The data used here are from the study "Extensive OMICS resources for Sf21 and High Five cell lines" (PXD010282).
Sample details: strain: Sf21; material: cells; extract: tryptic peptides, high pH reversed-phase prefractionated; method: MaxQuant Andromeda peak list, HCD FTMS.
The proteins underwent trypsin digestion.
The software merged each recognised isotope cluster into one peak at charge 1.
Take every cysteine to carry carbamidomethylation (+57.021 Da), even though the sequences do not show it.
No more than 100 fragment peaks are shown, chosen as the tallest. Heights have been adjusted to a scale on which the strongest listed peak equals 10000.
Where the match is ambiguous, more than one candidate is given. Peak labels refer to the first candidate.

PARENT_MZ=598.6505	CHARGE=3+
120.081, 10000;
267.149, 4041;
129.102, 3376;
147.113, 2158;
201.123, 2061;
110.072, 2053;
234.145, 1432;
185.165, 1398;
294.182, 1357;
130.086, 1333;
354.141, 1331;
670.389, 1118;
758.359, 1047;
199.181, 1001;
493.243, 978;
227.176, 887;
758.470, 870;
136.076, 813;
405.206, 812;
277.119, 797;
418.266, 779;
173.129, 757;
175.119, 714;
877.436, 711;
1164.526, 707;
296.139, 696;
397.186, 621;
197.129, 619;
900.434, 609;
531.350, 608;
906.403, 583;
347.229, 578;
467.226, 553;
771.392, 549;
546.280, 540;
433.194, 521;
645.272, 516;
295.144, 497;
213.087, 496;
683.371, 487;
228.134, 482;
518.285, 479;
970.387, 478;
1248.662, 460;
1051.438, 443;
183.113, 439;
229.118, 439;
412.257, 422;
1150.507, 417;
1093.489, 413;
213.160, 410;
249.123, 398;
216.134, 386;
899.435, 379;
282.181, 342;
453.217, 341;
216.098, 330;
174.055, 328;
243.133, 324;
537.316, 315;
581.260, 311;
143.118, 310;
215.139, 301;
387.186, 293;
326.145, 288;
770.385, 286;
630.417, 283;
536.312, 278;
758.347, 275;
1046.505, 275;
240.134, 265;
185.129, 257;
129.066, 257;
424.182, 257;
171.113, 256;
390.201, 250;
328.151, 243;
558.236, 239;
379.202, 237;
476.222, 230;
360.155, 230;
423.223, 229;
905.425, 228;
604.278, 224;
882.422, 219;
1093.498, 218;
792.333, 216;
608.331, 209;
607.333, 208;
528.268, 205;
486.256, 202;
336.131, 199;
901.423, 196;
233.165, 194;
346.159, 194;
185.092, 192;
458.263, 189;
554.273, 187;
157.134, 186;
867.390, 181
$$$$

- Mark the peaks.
  110.07 (imm. H) | 120.08 (imm. F) | 129.07 (internal GA) | 129.10 (y1-H2O) | 130.09 (y1-NH3) | 143.12 (internal AV-CO) | 147.11 (y1) | 157.13 (internal IA-CO) | 171.11 (internal AV) | 173.13 (a2) | 183.11 (b2-H2O) | 185.09 (internal PD-CO) | 185.13 (internal IA) | 185.17 (internal VI-CO) | 201.12 (b2) | 213.09 (internal PD) | 213.16 (internal VI) | 216.13 (y2-H2O) | 228.13 (internal GAV) | 234.15 (y2) | 347.23 (y3) | 360.16 (internal PDF) | 418.27 (y4) | 433.19 (internal SAHH) | 453.22 (b8^2) | 518.29 (a5) | 528.27 (b5-H2O) | 531.35 (y5) | 546.28 (b5) | 630.42 (y6) | 758.36 (b7) | 877.44 (a8) | 905.43 (b8) | 1093.49 (b10) | 1164.53 (b11) | 1248.66 (y12)

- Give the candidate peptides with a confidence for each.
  {"ISAHHPDFMGAVIALSK": 0.99}

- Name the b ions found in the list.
  b2, b5, b7, b8, b10 and b11.

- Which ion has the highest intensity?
  m/z 120.081 is identified as imm. F, representing the immonium ion of phenylalanine.

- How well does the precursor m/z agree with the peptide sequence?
  theoretical_mz=598.6504; error=+0.1 ppm.